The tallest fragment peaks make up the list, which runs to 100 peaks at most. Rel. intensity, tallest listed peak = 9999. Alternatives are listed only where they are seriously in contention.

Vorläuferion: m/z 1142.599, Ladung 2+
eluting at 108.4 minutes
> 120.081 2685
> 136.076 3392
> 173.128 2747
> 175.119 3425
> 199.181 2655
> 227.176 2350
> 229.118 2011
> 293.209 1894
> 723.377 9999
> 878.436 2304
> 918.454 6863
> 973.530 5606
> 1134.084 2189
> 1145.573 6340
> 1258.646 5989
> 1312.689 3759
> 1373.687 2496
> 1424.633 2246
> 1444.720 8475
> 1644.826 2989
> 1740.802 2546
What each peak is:
- y1, 175.119
- y7, 723.377
- y9, 973.530
- y11, 1145.573
- y12, 1258.646
- y13, 1373.687
- y14, 1444.720
- y16, 1644.826
- b2, 227.176
- y17-NH3 2+, 878.436
- a2, 199.181
- precursor-NH3 2+, 1134.084
- internal-DL, 229.118
- immonium Y, 136.076
Call: LLEGVQSLADLGDHLGGGLYTR
Match confidence: 90%
Lower-ranked matches: none found
Molecular formula: C100H162N28O33
Theoretical neutral mass: 2283.1859 Da
Intensity explained: 73%
Cleavages seen: 9 of 21
Order not shown by the fragments: E3-Q6, S7-L8, G12-D13, H14-L15, G16-T21

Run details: Enzyme: trypsin. Which instrument? Q Exactive HF.